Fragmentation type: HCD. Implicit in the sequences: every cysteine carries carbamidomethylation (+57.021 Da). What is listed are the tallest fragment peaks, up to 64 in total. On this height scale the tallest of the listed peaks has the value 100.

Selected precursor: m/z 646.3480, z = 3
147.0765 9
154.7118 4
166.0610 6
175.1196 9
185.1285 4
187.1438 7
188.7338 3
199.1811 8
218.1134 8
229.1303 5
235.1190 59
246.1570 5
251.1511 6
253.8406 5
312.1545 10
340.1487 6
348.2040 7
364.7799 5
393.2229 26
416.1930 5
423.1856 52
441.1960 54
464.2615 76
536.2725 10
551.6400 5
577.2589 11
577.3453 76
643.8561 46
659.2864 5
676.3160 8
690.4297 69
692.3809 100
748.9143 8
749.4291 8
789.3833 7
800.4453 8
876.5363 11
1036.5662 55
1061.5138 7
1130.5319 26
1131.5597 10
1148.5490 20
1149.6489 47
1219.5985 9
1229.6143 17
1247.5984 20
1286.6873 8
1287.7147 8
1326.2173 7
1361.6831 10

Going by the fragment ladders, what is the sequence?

With m/z 646.3480 and charge 3+, the precursor has a neutral mass of 1936.022 Da.

The y ions, taken from the C-terminus, build up from water plus a proton (19.018):
y1 175.1196: +156.1018 = R
y2 246.1570: +71.0374 = A
y3 393.2229: +147.0659 = F
y4 464.2615: +71.0386 = A
y5 577.3453: +113.0838 = L/I
y6 690.4297: +113.0844 = L/I
y8 876.5363: +186.1066 = possibly S + V
y9 1036.5662: +160.0299 = C(+57.02)
y10 1149.6489: +113.0827 = L/I
Last y ion to whole peptide (MH+): 787.38 = an unassigned stretch

b series from the N-terminal end, starting value H+ (1.007):
b 340.1487: +339.1414 = an unassigned stretch
b 441.1960: +101.0473 = T
b 1061.5138: +620.3178 = an unassigned stretch
b 1148.5490: +87.0352 = S
b 1247.5984: +99.0494 = V

The complement of y 1149.6489 lies 347.19 from b 441.1960: an unassigned stretch

From these steps alone: [gap 339.1414]T[gap 347.19]LCSVLLAFAR. L = Leu or Ile.

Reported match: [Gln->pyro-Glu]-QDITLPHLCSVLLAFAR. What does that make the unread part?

[Gln->pyro-Glu]-QDI accounts for the 339.1414 gap (calc. 339.143).
LPH accounts for the 347.19 gap (calc. 347.196).
The whole peptide comes to 1936.024 Da, against 1936.022 measured.

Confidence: 99%
Annotated peaks:
175.1196 → y1
185.1285 → int. LA
229.1303 → y2-NH3
235.1190 → int. PH
246.1570 → y2
251.1511 → int. HL
312.1545 → a3
340.1487 → b3
348.2040 → int. LPH
393.2229 → y3
423.1856 → b4-H2O
441.1960 → b4
464.2615 → y4
536.2725 → b5-H2O
577.3453 → y5
643.8561 → y11^2
690.4297 → y6
692.3809 → y12^2
748.9143 → y13^2
876.5363 → y8
1036.5662 → y9
1061.5138 → b9
1130.5319 → b10-H2O
1148.5490 → b10
1149.6489 → y10
1229.6143 → b11-H2O
1247.5984 → b11
1286.6873 → y11